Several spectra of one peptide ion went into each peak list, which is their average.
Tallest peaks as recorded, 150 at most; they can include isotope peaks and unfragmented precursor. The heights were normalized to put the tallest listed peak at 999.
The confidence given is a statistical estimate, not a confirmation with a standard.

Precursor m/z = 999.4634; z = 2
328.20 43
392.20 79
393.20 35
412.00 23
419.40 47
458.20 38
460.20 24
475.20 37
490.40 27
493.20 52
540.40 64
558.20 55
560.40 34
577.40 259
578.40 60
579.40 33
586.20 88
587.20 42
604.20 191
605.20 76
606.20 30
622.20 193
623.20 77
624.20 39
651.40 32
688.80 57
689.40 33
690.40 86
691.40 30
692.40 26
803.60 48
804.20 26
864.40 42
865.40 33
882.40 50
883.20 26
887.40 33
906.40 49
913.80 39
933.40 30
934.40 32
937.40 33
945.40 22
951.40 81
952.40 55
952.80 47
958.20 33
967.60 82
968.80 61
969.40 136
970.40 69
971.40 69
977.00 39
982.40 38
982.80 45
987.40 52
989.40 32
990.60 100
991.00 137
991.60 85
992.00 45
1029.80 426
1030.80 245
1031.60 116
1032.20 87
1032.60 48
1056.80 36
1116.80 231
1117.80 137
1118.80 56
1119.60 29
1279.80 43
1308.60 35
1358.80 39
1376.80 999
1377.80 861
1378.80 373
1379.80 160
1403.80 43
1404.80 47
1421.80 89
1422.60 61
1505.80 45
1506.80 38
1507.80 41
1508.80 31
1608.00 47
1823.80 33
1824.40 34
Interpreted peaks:
ion	m/z
b3	392.20
y3	419.40
b4-H2O	475.20
y4	490.40
b4	493.20
y5-NH3	560.40
y5	577.40
y5 iso1	578.40
b5-H2O	604.20
b5-H2O iso1	605.20
b5	622.20
b5 iso1	623.20
y6	690.40
y7	803.60
b7-H2O	864.40
b7	882.40
b8-H2O	951.40
b8-H2O iso1	952.40
b8	969.40
b8 iso1	970.40
parent-H2O 2+	990.60
y9	1029.80
y9 iso1	1030.80
y10	1116.80
y10 iso1	1117.80
y11	1279.80
b11	1308.60
y12-H2O	1358.80
y12	1376.80
y12 iso1	1377.80
b12-H2O	1403.80
b12	1421.80
y13	1505.80
y13 iso1	1506.80
b16	1823.80
Possible sequences: {"M[Oxidation]EDTEPYSPELLSAMIR": "firm"}
Order not fixed by the main ion series: M1-D3, P9-E10, M15-I16

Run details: Sampled organism(s): Danio rerio. Precursors were fragmented using CID. The fragment scans are low resolution (about ±0.5 m/z).